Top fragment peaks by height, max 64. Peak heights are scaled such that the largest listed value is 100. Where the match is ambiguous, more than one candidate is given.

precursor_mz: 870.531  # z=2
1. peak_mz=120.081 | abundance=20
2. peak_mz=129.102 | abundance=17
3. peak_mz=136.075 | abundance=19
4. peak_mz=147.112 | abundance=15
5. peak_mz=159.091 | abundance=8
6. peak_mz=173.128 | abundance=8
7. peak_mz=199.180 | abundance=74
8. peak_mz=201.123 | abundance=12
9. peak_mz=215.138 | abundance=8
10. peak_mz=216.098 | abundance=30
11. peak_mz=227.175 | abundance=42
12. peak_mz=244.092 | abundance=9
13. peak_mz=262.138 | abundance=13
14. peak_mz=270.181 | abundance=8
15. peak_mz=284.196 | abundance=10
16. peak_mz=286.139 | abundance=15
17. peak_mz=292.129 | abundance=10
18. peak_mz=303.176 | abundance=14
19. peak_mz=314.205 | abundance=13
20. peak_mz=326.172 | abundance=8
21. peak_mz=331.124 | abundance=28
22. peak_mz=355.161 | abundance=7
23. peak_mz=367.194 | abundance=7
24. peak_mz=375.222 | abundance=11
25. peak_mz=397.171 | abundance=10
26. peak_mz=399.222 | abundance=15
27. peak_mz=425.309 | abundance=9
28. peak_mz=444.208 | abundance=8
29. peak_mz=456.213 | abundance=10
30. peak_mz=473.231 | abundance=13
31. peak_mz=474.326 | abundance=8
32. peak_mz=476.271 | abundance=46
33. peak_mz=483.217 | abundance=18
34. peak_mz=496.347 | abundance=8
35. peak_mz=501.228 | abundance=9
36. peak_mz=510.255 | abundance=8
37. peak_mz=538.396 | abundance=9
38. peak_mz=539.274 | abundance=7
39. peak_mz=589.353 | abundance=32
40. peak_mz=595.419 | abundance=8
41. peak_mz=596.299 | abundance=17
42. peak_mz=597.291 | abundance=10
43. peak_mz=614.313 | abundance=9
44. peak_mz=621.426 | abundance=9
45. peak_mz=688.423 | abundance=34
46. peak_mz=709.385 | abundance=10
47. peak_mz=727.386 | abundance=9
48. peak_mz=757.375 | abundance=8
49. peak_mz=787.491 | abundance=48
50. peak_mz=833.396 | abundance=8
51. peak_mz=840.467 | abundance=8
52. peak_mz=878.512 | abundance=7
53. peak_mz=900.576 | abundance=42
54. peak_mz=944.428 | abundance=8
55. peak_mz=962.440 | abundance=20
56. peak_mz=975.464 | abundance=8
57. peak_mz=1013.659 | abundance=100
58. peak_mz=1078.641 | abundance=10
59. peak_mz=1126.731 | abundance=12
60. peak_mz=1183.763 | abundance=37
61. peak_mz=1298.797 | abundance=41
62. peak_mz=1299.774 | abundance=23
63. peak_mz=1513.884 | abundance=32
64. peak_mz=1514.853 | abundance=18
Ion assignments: y1 at 147.11; y2 at 262.14; y3 at 375.22; y4 at 476.27; y5 at 589.35; y6 at 688.42; y7 at 787.49; y8 at 900.58; y9 at 1013.66; y10 at 1126.73; y11 at 1183.76; y12 at 1298.80; y14 at 1513.88; b2 at 227.18; b3 at 314.21; b6 at 614.31; y1-H2O at 129.10; b5-H2O at 539.27; b6-H2O at 596.30; b6-NH3 at 597.29; b7-H2O at 709.39; a2 at 199.18; int. LS-CO at 173.13; int. LS at 201.12; int. IT at 215.14; int. SQ at 216.10; int. QD at 244.09; int. GIL at 284.20; int. DGI at 286.14; int. SQD at 331.12; int. DGIL at 399.22; int. LIVV at 425.31; int. LSQD at 444.21
Peptide matches:
* LLSQDGILIVVITLDK: almost certain
Formula: C80H142N18O24
Calculated monoisotopic mass: 1739.0444 Da
Matched intensity: 71%
Bond coverage: 14 of 15
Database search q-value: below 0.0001
Source protein: Ribonuclease J (rnj, A0ABN3ZBL5)
Taxon: Bacillus atrophaeus
Measured neutral mass: 1739.047 Da
Residues whose order the peaks leave open: none

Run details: The sample was taken from Bacillus atrophaeus ATCC 9372. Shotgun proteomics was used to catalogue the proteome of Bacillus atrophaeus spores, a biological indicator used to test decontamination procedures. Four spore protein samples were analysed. Sample conditions: strain: ATCC 9372; material: spores; extract: SDS-PAGE single band, trypsin digest. The peptides come from proteins digested with trypsin. What were the spectra measured on? Q Exactive HF.